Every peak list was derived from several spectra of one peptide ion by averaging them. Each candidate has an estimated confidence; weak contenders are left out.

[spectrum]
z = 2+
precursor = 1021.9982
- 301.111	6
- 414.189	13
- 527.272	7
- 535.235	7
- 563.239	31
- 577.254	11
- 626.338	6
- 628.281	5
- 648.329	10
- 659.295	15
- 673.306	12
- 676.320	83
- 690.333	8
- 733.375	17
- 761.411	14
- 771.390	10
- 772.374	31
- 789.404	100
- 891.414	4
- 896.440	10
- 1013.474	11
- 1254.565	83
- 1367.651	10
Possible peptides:
* YVNGEIIPC[+57.0215]TYPTYQPK (fairly high)
PTMs: carbamidomethylation on C9; Chemical formula: C94H139N21O28S; Calculated monoisotopic mass: 2041.9819 Da; Intensity explained: 88%; Order not fixed by the main ion series: Y1-E5, P8-T10, P12-K17
Peaks accounted for: 733.375 = y6, 896.440 = y7, 1254.565 = y10, 1367.651 = y11, 563.239 = b5, 676.320 = b6, 789.404 = b7, 659.295 = b6-NH3, 771.390 = b7-H2O, 772.374 = b7-NH3, 648.329 = a6, 761.411 = a7, 1013.474 = p-NH3²⁺, 301.111 = int. NGE, 414.189 = int. NGEI

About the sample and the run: Sample: Zea mays. Fragmentation = CID.